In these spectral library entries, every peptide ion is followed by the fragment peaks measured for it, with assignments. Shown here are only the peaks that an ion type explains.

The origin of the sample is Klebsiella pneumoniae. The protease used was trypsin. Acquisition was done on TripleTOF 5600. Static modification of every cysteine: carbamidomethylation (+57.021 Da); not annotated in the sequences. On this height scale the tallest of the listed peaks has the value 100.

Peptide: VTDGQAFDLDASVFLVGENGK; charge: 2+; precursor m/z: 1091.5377
peak(172.072, 5) [int. NG]
peak(173.129, 5) [a2]
peak(186.088, 21) [int. GQ]
peak(201.124, 19) [b2]
peak(204.134, 17) [y2]
peak(217.083, 12) [int. TD]
peak(229.119, 5) [int. DL]
peak(257.125, 14) [int. GQA]
peak(274.102, 5) [int. TDG]
peak(298.140, 7) [b3-18]
peak(301.115, 30) [int. DGQ]
peak(301.152, 15) [y3-17]
peak(318.177, 36) [y3]
peak(334.141, 5) [int. AFD]
peak(334.178, 5) [int. SVF]
peak(355.162, 4) [b4-18]
peak(402.163, 14) [int. TDGQ]
peak(429.205, 4) [y4-18]
peak(447.222, 6) [y4]
peak(484.206, 4) [b5-17]
peak(486.234, 7) [y5-18]
peak(487.214, 16) [y5-17]
peak(501.223, 5) [b5]
peak(504.242, 100) [y5]
peak(572.269, 5) [b6]
peak(586.283, 7) [y6-17]
peak(603.311, 41) [y6]
peak(716.398, 27) [y7]
peak(863.458, 35) [y8]
peak(962.531, 6) [y9]
peak(1049.566, 14) [y10]
peak(1120.596, 16) [y11]
peak(1235.621, 15) [y12]
Probability correct: 99%